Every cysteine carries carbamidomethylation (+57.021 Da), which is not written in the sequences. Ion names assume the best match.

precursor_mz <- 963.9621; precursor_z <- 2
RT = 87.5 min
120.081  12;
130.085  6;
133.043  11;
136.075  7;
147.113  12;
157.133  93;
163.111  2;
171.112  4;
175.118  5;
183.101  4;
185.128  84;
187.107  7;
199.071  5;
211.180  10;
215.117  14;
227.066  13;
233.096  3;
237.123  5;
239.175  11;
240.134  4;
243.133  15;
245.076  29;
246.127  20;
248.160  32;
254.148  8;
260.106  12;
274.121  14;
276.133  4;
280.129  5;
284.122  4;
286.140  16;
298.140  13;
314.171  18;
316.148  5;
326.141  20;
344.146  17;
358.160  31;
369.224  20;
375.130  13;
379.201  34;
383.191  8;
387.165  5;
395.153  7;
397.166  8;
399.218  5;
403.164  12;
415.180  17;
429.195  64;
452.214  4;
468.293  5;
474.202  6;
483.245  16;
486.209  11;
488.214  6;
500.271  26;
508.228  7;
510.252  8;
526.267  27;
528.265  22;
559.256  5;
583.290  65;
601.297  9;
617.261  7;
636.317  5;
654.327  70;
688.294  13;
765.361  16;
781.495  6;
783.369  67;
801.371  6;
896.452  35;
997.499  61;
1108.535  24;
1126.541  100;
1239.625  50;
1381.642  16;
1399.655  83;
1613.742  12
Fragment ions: 120.081 [F immonium] | 130.085 [y1-NH3] | 133.043 [C(cam) immonium] | 147.113 [y1] | 157.133 [a2] | 185.128 [b2] | 227.066 [int ED-H2O] | 233.096 [int MT] | 243.133 [int LE] | 245.076 [int ED] | 246.127 [int CI-CO] | 248.160 [y2] | 260.106 [int VC] | 274.121 [int CI] | 276.133 [int AGF] | 314.171 [b3] | 344.146 [int EDV] | 358.160 [int LED] | 375.130 [int DVC] | 379.201 [y3] | 403.164 [int CIE] | 429.195 [b4] | 488.214 [int DVCI] | 500.271 [a5] | 510.252 [b5-H2O] | 526.267 [y4] | 528.265 [b5] | 583.290 [y5] | 636.317 [y6-H2O] | 654.327 [y6] | 688.294 [b6] | 765.361 [y7-H2O] | 783.369 [y7] | 896.452 [y8] | 997.499 [y9] | 1108.535 [y10-H2O] | 1126.541 [y10] | 1239.625 [y11] | 1381.642 [y12-H2O] | 1399.655 [y12] | 1613.742 [y14]
Peptide call: ALEDVCIETIEAGFMTK
Match confidence: 0.99
Alternative assignments: -
Modifications: only the fixed ones
Monoisotopic mass: 1925.9115 Da
Precursor error: -0.9 ppm
Explained intensity: 81%
Bonds covered: 15 of 16
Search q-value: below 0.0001
Neutral mass: 1925.910 Da
Residues whose order the peaks leave open: A1-L2

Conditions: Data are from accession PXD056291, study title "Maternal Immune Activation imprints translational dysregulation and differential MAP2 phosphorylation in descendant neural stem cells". The sample was prepared from Mus musculus. The sample: material: neural stem cell line from fetal forebrain. The peptides result from digestion with trypsin. Instrument: Q Exactive.